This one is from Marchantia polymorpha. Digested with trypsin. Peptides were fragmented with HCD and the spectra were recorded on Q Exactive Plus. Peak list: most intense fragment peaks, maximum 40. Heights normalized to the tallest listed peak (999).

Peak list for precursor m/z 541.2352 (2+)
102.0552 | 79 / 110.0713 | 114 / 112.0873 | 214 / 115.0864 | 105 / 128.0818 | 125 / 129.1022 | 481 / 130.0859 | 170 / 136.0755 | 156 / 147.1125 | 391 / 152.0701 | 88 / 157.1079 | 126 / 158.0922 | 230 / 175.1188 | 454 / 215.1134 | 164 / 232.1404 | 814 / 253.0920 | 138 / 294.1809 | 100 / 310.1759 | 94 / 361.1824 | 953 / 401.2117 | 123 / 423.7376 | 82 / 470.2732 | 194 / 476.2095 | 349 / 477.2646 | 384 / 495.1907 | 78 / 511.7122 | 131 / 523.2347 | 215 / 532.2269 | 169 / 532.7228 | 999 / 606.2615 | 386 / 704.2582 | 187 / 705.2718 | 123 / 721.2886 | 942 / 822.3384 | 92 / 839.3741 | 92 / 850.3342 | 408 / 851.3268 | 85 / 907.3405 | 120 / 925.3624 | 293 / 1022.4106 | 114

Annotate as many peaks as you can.
532.72 → prec-NH3++
361.18 → y3
721.29 → b7
232.14 → y2
175.12 → y1
850.33 → b8
606.26 → b6
476.21 → y4
925.36 → y9
158.09 → y1-NH3
112.09 → immonium R-NH3
704.26 → b7-NH3
532.23 → prec-H2O++
215.11 → y2-NH3
136.08 → immonium Y
157.11 → y1-H2O
705.27 → y7
822.34 → a8
102.06 → immonium E

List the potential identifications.
RGYGGDDEGR (almost certain, 99%)

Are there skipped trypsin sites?
Number missed: 1, directly after R1.

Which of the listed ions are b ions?
b6, b7 and b8.

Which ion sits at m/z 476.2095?
Peak at m/z 476.2095, assigned y4: the last 4 residues (DEGR), charge 1+.

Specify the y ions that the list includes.
y1, y2, y3, y4, y7 and y9.